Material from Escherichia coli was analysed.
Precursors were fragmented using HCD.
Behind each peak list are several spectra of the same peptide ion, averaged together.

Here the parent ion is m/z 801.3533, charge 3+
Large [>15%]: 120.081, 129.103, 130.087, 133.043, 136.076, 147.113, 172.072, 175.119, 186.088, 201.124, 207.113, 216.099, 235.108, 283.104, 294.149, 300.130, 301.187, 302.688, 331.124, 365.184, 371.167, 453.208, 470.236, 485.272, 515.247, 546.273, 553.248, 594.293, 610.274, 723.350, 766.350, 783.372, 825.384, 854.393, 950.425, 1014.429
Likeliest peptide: NGQAVGTN(deam)TIGSSEAC(cam)MLGGMAM(ox)K
Confidence in the match: 0.95
Alternative assignments: NGQAVGTN(deam)TIGSSEAC(cam)MLGGM(ox)AMK (0.05)
Formula: C94H160N28O37S4
Calculated monoisotopic mass: 2401.0382 Da
Share of listed intensity explained: 63%
Fragment ions for the leading candidate: 147.113 y1 +K; 294.149 y2 +M(ox); 365.184 y3 +A; 553.248 y5 +GM; 610.274 y6 +G; 723.350 y7 +L; 854.393 y8 +M; 1014.429 y9 +C(cam); 172.072 b2 +NG; 300.130 b3 +Q; 371.167 b4 +A; 470.236 b5 +V; 129.103 y1-H2O; 130.087 y1-NH3; 301.187 y3-CH4SO; 546.273 y6-CH4SO; 950.425 y9-CH4SO; 283.104 b3-NH3; 453.208 b5-NH3; 186.088 int. GQ; 133.043 C(cam) immonium